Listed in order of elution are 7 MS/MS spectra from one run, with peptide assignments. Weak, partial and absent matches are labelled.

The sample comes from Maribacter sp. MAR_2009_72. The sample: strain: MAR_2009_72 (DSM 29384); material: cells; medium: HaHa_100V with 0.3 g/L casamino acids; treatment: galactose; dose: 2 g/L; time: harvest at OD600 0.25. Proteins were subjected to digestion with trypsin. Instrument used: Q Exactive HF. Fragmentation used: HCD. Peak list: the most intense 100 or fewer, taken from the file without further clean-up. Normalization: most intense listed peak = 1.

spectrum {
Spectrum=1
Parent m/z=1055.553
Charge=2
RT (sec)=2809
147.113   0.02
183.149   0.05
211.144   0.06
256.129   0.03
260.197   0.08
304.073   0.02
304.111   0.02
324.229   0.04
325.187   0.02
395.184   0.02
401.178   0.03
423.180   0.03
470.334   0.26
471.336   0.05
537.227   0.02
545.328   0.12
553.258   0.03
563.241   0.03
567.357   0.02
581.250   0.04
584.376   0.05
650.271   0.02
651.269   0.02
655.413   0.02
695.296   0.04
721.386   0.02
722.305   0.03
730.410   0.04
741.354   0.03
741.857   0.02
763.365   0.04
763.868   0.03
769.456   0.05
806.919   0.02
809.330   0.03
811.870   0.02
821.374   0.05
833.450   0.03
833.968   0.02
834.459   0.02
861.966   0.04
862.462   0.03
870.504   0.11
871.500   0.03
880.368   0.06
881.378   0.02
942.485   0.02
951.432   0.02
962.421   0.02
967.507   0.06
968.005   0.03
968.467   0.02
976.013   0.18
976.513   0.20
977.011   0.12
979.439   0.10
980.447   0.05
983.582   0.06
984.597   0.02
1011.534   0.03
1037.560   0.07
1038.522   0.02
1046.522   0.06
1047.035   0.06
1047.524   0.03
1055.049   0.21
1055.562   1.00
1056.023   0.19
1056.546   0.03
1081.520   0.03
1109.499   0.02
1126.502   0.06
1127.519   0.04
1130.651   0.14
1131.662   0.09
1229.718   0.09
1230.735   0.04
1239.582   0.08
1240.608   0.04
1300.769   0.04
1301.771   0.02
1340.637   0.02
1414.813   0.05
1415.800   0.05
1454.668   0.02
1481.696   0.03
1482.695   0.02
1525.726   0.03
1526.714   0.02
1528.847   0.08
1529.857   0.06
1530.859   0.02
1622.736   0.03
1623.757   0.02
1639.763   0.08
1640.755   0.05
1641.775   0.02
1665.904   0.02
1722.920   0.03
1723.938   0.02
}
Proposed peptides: {"SAPMGHNNAVFITDANPILK": "90%"}
Matched intensity: 24%
Cleavages seen: 14 of 19
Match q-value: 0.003
Ion assignments:
- 147.113: y1
- 260.197: y2
- 470.334: y4
- 584.376: y5
- 655.413: y6
- 256.129: b3
- 581.250: b6
- 695.296: b7
- 809.330: b8
- 880.368: b9
- 979.439: b10
- 1126.502: b11
- 1239.582: b12
- 1340.637: b13
- 967.507: y18-H2O^2
- 563.241: b6-H2O
- 962.421: b10-NH3
- 1622.736: b16-H2O
- 811.870: b16-H2O^2
- 553.258: a6
- 324.229: internal-PIL
- 325.187: internal-NPI
- 423.180: internal-PMGH
- 537.227: internal-PMGHN
- 651.269: internal-PMGHNN
- 471.336: y4 M+1
- 881.378: b9 M+1
- 968.005: y18-H2O^2 M+1
- 980.447: b10 M+1

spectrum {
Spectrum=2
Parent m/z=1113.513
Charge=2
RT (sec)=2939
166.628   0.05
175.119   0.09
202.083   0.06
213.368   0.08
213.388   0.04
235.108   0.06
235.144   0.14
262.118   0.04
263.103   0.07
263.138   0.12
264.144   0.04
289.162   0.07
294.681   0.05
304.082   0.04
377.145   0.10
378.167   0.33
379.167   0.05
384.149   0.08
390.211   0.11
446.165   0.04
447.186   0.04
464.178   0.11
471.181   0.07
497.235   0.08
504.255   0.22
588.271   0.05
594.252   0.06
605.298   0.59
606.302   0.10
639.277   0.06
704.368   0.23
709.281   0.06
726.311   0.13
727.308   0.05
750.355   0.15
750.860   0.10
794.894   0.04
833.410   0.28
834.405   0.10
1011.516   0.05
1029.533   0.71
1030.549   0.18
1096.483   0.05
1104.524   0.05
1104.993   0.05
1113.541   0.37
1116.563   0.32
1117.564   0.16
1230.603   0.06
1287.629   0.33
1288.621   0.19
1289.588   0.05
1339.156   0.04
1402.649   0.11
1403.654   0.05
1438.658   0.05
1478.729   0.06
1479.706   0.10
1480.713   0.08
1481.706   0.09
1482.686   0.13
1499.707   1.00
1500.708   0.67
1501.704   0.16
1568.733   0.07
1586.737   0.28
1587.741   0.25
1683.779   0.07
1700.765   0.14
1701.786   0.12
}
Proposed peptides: {"YVDFNSPDGNSPVEVTNTNR isolated at M+1": "99%"}
Matched intensity: 82%
Cleavages seen: 17 of 19
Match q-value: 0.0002
Ion assignments:
- 175.119: y1
- 289.162: y2
- 390.211: y3
- 504.255: y4
- 605.298: y5
- 704.368: y6
- 833.410: y7
- 1029.533: y9
- 1116.563: y10
- 1230.603: y11
- 1287.629: y12
- 1402.649: y13
- 1499.707: y14
- 750.355: y14^2
- 1586.737: y15
- 1700.765: y16
- 263.138: b2
- 378.167: b3
- 639.277: b5
- 726.311: b6
- 588.271: y5-NH3
- 1011.516: y9-H2O
- 1481.706: y14-H2O
- 1482.686: y14-NH3
- 1568.733: y15-H2O
- 709.281: b6-NH3
- 235.144: a2
- 202.083: internal-NS
- 235.108: internal-DF-CO
- 262.118: internal-FN
- 263.103: internal-DF
- 377.145: internal-DFN
- 384.149: internal-PDGN
- 464.178: internal-DFNS
- 471.181: internal-PDGNS
- 264.144: b2 M+1
- 379.167: b3 M+1
- 606.302: y5 M+1
- 727.308: b6 M+1
- 750.860: y14^2 M+1
- 1117.564: y10 M+1
- 1288.621: y12 M+1
- 1403.654: y13 M+1
- 1500.708: y14 M+1
- 1501.704: y14 M+2
- 1587.741: y15 M+1

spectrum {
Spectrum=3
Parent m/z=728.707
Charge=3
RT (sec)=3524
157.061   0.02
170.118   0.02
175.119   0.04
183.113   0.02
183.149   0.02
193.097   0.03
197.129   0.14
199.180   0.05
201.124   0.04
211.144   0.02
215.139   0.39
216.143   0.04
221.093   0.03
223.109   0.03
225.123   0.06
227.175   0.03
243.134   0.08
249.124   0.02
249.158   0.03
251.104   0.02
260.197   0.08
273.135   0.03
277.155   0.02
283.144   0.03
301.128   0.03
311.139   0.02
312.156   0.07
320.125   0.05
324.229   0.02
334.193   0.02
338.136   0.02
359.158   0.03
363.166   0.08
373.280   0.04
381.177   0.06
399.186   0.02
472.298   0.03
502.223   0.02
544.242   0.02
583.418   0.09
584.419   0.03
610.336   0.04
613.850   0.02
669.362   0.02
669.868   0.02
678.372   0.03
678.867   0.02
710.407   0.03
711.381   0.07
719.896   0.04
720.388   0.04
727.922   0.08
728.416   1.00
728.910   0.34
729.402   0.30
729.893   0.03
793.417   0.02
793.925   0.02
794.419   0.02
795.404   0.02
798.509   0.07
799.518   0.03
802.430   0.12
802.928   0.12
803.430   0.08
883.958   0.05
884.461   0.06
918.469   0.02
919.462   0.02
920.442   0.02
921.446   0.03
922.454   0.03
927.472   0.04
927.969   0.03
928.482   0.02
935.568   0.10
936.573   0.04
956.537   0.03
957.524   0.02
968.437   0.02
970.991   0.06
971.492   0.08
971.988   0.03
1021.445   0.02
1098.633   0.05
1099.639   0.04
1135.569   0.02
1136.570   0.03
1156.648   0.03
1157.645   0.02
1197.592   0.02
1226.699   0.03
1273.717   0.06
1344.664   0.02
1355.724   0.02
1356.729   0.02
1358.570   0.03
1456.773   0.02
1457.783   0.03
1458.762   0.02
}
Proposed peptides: {"EISSYFTEQYHSQPLLIK isolated at M+1": "99%"}
Matched intensity: 48%
Cleavages seen: 13 of 17
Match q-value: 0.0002
Ion assignments:
- 260.197: y2
- 373.280: y3
- 583.418: y5
- 798.509: y7
- 935.568: y8
- 1098.633: y9
- 1226.699: y10
- 613.850: y10^2
- 1355.724: y11
- 678.372: y11^2
- 1456.773: y12
- 802.430: y13^2
- 883.958: y14^2
- 927.472: y15^2
- 970.991: y16^2
- 243.134: b2
- 669.362: y11-H2O^2
- 719.896: y12-H2O^2
- 720.388: y12-NH3^2
- 793.417: y13-H2O^2
- 918.469: y15-H2O^2
- 225.123: b2-H2O
- 312.156: b3-H2O
- 399.186: b4-H2O
- 215.139: a2
- 183.113: internal-IS-H2O
- 183.149: internal-PL-CO
- 199.180: internal-LL-CO
- 201.124: internal-IS
- 211.144: internal-PL
- 223.109: internal-SY-CO
- 227.175: internal-LL
- 249.124: internal-FT
- 251.104: internal-SY
- 273.135: internal-YH-CO
- 283.144: internal-YF-CO
- 301.128: internal-YH
- 311.139: internal-YF
- 320.125: internal-SSY-H2O
- 324.229: internal-PLL
- 338.136: internal-SSY
- 359.158: internal-TEQ
- 216.143: a2 M+1
- 584.419: y5 M+1
- 669.868: y11-H2O^2 M+1
- 793.925: y13-H2O^2 M+1
- 799.518: y7 M+1
- 802.928: y13^2 M+1
- 803.430: y13^2 M+2
- 884.461: y14^2 M+1
- 927.969: y15^2 M+1
- 936.573: y8 M+1
- 971.492: y16^2 M+1
- 971.988: y16^2 M+2
- 1099.639: y9 M+1
- 1356.729: y11 M+1
- 1457.783: y12 M+1

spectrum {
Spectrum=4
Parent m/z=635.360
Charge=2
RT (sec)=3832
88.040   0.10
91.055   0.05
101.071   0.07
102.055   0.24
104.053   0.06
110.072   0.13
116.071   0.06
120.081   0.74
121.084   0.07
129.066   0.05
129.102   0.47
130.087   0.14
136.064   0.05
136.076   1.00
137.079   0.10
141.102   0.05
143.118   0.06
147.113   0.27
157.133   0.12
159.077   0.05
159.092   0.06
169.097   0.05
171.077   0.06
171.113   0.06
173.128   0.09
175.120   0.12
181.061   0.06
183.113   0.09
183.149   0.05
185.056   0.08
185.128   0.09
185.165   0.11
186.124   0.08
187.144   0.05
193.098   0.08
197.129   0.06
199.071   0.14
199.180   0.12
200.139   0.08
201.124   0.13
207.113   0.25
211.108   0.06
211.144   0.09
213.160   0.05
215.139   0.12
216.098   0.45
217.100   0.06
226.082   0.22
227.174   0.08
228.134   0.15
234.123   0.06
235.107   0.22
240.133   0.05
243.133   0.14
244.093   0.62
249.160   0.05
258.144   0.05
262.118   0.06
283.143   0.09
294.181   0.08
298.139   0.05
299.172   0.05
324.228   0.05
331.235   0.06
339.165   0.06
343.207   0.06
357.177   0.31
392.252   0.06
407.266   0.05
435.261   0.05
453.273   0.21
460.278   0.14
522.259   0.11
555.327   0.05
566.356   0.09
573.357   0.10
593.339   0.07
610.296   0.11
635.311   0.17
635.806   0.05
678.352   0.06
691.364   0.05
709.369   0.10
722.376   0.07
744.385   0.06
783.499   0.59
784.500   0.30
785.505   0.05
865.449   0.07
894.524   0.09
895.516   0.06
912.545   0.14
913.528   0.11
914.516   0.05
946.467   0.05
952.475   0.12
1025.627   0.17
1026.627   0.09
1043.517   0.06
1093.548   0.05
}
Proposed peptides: {"NELEPLIELAK isolated at M+1": "99%"}
Matched intensity: 42%
Cleavages seen: 7 of 10
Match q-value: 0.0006
Ion assignments:
- 147.113: y1
- 331.235: y3
- 460.278: y4
- 573.357: y5
- 783.499: y7
- 392.252: y7^2
- 912.545: y8
- 1025.627: y9
- 244.093: b2
- 357.177: b3
- 129.102: y1-H2O
- 130.087: y1-NH3
- 200.139: y2-H2O
- 201.124: y2-NH3
- 894.524: y8-H2O
- 895.516: y8-NH3
- 226.082: b2-H2O
- 339.165: b3-H2O
- 678.352: b6-H2O
- 216.098: a2
- 324.228: internal-PLI
- 453.273: internal-LEPL
- 566.356: internal-PLIEL
- 102.055: imm E
- 217.100: a2 M+1
- 784.500: y7 M+1
- 785.505: y7 M+2
- 1026.627: y9 M+1

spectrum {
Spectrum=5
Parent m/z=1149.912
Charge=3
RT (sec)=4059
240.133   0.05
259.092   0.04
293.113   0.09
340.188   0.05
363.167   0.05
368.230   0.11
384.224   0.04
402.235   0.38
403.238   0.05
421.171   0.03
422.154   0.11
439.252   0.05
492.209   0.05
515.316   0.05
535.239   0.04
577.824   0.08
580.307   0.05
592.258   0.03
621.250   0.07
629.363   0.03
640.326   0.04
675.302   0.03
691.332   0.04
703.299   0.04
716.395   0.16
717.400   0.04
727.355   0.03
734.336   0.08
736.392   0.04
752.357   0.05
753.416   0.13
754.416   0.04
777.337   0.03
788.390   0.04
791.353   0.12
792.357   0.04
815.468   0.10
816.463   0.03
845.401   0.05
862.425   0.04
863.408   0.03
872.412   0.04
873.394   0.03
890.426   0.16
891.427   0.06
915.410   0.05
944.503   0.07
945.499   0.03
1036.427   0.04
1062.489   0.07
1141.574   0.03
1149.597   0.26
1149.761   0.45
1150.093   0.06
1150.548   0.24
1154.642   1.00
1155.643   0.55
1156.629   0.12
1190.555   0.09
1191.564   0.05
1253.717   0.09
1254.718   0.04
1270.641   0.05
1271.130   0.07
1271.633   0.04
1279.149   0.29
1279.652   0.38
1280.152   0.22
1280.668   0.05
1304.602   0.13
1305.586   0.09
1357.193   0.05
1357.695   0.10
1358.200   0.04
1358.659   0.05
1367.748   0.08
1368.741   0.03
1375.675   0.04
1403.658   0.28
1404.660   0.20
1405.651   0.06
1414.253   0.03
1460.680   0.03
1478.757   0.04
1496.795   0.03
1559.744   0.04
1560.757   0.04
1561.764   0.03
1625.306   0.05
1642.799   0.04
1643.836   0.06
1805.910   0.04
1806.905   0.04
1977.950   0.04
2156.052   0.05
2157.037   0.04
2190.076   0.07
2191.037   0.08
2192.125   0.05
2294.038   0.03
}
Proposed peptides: {"AQYEELGVPAAKPNGDYFQ[Deamidated]NVPLEVSNLPTGK isolated at M+1": "45%", "AQYEELGVPAAKPN[Deamidated]GDYFQNVPLEVSNLPTGK isolated at M+1": "40%", "none of these": "15%"}
Ion assignments under the best match:
- 402.235: y4
- 515.316: y5
- 629.363: y6
- 716.395: y7
- 815.468: y8
- 944.503: y9
- 1154.642: y11
- 577.824: y11^2
- 1253.717: y12
- 1367.748: y13
- 1496.795: y14
- 2190.076: y20
- 1279.149: y24^2
- 1357.193: y26^2
- 363.167: b3
- 492.209: b4
- 621.250: b5
- 734.336: b6
- 791.353: b7
- 890.426: b8
- 384.224: y4-H2O
- 1270.641: y24-NH3^2
- 872.412: b8-H2O
- 873.394: b8-NH3
- 862.425: a8
- 240.133: internal-PAA
- 259.092: internal-EE
- 293.113: internal-YE
- 340.188: internal-PLE
- 368.230: internal-PAAK
- 421.171: internal-QYE
- 422.154: internal-YEE
- 439.252: internal-VPLE
- 535.239: internal-YEEL
- 640.326: internal-PLEVSN
- 403.238: y4 M+1
- 717.400: y7 M+1
- 792.357: b7 M+1
- 891.427: b8 M+1
- 945.499: y9 M+1
- 1155.643: y11 M+1
- 1254.718: y12 M+1
- 1279.652: y24^2 M+1
- 1280.152: y24^2 M+2
- 1357.695: y26^2 M+1
- 1358.200: y26^2 M+2
- 1368.741: y13 M+1

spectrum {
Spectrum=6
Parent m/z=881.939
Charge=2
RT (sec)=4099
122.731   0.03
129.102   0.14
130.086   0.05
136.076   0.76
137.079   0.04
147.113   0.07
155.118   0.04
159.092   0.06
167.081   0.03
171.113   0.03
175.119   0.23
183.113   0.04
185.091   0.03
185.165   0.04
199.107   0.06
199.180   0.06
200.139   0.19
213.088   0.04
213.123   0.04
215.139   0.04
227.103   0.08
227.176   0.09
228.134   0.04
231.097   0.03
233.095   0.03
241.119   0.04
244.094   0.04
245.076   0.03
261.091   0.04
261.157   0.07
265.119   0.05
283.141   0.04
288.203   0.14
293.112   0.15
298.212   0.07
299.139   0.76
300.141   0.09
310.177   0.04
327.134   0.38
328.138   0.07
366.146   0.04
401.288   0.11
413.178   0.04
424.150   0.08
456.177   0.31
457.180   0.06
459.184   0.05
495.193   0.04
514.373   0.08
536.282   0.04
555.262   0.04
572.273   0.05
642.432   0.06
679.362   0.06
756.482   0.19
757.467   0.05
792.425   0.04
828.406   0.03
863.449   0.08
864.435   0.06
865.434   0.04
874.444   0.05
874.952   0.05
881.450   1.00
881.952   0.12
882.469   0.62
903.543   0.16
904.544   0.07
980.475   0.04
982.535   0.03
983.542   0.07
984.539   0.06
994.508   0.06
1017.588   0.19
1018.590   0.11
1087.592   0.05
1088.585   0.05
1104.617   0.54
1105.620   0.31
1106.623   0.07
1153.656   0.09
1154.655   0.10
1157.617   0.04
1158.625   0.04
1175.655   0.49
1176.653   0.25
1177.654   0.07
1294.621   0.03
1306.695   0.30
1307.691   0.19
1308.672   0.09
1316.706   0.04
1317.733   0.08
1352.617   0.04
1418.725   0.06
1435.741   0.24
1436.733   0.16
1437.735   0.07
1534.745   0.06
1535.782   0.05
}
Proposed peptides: {"YYEMASNFNQLLLR isolated at M+1": "99%"}
Matched intensity: 57%
Cleavages seen: 11 of 13
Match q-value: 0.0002
Ion assignments:
- 175.119: y1
- 288.203: y2
- 401.288: y3
- 514.373: y4
- 642.432: y5
- 903.543: y7
- 1017.588: y8
- 1104.617: y9
- 1175.655: y10
- 1306.695: y11
- 1435.741: y12
- 327.134: b2
- 456.177: b3
- 1087.592: y9-NH3
- 299.139: a2
- 199.180: internal-LL-CO
- 227.176: internal-LL
- 233.095: internal-EM-CO
- 261.091: internal-EM
- 265.119: internal-YE-CO
- 293.112: internal-YE
- 495.193: internal-YEMA
- 136.076: imm Y
- 137.079: imm Y M+1
- 300.141: a2 M+1
- 328.138: b2 M+1
- 457.180: b3 M+1
- 904.544: y7 M+1
- 1018.590: y8 M+1
- 1105.620: y9 M+1
- 1106.623: y9 M+2
- 1176.653: y10 M+1
- 1177.654: y10 M+2
- 1307.691: y11 M+1
- 1436.733: y12 M+1
- 1437.735: y12 M+2

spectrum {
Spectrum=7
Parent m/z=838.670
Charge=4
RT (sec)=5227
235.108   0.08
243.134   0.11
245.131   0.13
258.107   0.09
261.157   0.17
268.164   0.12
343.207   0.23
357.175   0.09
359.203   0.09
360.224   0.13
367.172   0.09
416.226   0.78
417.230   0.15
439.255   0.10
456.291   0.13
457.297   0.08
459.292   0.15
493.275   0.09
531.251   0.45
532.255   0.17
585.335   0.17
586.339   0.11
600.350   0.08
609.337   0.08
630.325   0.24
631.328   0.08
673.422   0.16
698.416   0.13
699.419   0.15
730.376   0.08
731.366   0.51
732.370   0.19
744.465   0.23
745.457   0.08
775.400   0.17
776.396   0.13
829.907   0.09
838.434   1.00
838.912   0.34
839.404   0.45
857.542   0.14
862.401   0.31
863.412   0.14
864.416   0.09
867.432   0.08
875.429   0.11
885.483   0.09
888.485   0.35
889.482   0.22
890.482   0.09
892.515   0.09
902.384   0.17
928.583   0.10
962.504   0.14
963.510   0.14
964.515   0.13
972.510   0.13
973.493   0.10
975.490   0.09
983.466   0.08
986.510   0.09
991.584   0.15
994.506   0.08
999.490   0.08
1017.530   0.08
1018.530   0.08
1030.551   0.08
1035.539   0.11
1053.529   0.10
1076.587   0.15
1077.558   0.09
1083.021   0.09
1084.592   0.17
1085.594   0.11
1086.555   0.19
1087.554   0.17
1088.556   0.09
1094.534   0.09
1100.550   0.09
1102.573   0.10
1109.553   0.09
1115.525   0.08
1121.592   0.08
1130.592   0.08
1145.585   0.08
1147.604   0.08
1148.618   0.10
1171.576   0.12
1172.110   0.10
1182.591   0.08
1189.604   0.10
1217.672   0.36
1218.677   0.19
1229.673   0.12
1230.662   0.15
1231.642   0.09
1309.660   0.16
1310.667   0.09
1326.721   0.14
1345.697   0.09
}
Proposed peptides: {"VLNDKFGIEEALM[Oxidation]TTVHATTATQMTVDGPSR isolated at M+2": "80%", "none of these": "20%"}
Ion assignments:
- 359.203: y3
- 416.226: y4
- 531.251: y5
- 630.325: y6
- 731.366: y7
- 862.401: y8
- 1145.585: b10
- 1094.534: b20^2
- 357.175: y7-H2O^2
- 1171.576: b22-H2O^2
- 417.230: y4 M+1
- 532.255: y5 M+1
- 631.328: y6 M+1
- 732.370: y7 M+1